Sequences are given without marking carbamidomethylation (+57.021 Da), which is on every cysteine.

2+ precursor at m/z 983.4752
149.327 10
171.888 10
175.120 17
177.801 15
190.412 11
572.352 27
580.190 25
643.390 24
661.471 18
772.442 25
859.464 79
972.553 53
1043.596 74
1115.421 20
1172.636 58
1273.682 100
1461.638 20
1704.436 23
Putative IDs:
* DSFDDLTEALSEAGLLNR (confidence 0.99)
Mass error: +1.6 ppm | Backbone bonds with an ion: 10 of 17 | Protein match: 3-dehydroquinate synthase (aroB, B0M9S9) | Measured neutral mass: 1964.936 Da
What each peak is: y1 175.120, y5 572.352, y6 643.390, y7 772.442, y8 859.464, y9 972.553, y10 1043.596, y11 1172.636, y12 1273.682, b5 580.190

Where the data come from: The study's record names Anaerostipes caccae and Pseudoramibacter alactolyticus. Recorded for this sample: material: cells; time: mid-exponential phase. Proteins were subjected to digestion with trypsin. The spectra come from Q Exactive, and fragmentation was by HCD.